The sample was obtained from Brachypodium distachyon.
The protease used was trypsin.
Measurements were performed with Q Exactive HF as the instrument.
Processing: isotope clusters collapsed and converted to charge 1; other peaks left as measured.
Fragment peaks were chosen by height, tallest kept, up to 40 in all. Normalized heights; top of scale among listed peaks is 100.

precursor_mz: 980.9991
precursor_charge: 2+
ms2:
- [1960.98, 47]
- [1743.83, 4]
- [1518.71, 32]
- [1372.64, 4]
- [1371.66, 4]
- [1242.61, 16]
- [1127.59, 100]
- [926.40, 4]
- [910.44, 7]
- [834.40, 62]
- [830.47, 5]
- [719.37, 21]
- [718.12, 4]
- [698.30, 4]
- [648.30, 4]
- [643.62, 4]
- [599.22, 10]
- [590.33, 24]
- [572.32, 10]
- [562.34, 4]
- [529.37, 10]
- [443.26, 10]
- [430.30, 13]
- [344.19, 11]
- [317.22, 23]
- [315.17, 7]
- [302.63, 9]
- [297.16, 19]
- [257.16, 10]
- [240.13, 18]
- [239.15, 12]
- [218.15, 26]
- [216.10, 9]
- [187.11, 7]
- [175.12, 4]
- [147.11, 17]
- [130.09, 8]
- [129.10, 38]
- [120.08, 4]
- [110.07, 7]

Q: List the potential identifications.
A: VSQKFEDPAEGEDVLVAK
Probability correct: 99%

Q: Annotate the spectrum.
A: 120.08: imm F, 129.10: y1-H2O, 130.09: y1-NH3, 147.11: y1, 187.11: b2, 216.10: internal SQ, 218.15: y2, 257.16: internal QK, 297.16: b3-H2O, 315.17: b3, 317.22: y3, 344.19: internal SQK, 430.30: y4, 443.26: b4, 529.37: y5, 562.34: a5, 572.32: b5-H2O, 590.33: b5, 719.37: b6, 834.40: b7, 1127.59: y11, 1242.61: y12, 1371.66: y13, 1743.83: b16, 1960.98: precursor

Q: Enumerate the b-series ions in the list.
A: b2, b3, b4, b5, b6, b7 and b16.

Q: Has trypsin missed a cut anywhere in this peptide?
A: 1 missed: after K4.

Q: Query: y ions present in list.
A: y1, y2, y3, y4, y5, y11, y12 and y13.